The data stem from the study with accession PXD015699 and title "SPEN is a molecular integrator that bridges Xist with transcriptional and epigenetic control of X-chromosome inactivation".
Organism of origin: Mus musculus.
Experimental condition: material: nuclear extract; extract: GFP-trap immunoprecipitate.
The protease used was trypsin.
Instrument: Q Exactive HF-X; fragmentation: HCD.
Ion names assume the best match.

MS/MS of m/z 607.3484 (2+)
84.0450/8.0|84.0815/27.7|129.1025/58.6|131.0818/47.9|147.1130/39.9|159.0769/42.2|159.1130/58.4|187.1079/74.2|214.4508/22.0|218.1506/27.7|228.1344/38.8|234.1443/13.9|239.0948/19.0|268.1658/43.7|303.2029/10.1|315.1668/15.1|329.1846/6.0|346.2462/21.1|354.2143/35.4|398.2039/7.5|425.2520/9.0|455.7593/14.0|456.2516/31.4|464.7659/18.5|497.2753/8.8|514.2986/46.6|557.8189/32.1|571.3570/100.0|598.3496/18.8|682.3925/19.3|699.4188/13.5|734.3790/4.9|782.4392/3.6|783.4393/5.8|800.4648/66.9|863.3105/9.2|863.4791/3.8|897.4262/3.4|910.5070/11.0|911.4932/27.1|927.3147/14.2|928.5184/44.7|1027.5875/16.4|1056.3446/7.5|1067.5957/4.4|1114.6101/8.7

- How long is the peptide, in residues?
  Residues: 11.

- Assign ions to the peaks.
  147.1130 -> y1 | 218.1506 -> y2 | 346.2462 -> y3 | 571.3570 -> y5 | 699.4188 -> y6 | 800.4648 -> y7 | 928.5184 -> y8 | 464.7659 -> y8^2 | 1027.5875 -> y9 | 514.2986 -> y9^2 | 557.8189 -> y10^2 | 187.1079 -> b2 | 1067.5957 -> b10 | 129.1025 -> y1-H2O | 682.3925 -> y6-NH3 | 783.4393 -> y7-NH3 | 910.5070 -> y8-H2O | 911.4932 -> y8-NH3 | 455.7593 -> y8-H2O^2 | 456.2516 -> y8-NH3^2 | 268.1658 -> b3-H2O | 497.2753 -> b5-H2O | 159.1130 -> a2 | 598.3496 -> prec-H2O^2 | 228.1344 -> internal VQ | 315.1668 -> internal SVQ | 329.1846 -> internal VQT | 354.2143 -> internal PQK | 425.2520 -> internal PQKA | 84.0450 -> immonium Q-NH3 | 84.0815 -> immonium K-NH3

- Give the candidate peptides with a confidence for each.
  VSVQTQPQKAK
Estimated probability: 99%

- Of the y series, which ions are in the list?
  y1, y2, y3, y5, y6, y7, y8, y9 and y10.

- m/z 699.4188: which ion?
  m/z 699.4188: y6, the last 6 residues (QPQKAK), charge 1+.